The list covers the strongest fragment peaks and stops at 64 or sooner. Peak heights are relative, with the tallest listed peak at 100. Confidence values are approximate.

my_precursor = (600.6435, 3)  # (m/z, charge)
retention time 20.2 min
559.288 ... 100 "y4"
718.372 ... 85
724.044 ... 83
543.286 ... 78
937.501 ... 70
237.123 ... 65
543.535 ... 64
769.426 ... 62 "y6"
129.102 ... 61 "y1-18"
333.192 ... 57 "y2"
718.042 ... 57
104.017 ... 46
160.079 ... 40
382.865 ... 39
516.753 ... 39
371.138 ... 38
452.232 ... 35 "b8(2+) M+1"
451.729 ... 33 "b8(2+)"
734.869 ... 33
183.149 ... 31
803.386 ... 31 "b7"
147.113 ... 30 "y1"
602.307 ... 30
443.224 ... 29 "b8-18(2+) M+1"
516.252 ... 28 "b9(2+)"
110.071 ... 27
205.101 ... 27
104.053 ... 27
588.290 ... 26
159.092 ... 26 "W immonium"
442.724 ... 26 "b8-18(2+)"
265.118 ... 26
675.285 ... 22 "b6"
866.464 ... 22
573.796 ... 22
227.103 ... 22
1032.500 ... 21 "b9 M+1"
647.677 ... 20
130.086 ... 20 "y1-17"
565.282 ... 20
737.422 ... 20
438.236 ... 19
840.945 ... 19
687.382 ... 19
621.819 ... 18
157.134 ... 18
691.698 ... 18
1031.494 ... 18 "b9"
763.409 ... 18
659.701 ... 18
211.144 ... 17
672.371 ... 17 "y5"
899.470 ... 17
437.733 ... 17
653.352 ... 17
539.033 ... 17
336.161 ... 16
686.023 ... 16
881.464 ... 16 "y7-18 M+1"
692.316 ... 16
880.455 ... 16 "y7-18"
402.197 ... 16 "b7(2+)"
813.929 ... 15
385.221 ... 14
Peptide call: C[Propionamide]TGRGEKVEPLPEWK (confidence 0.65)

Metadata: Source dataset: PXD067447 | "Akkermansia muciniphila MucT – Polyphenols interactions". Sample source (organism): Akkermansia muciniphila ATCC BAA-835. The sample: strain: MucT (ATCC BAA-835); material: cells; medium: basal medium; treatment: vehicle control; time: 21 h. The protease here was trypsin. Mass spectrometer Orbitrap Exploris 480, fragmentation HCD.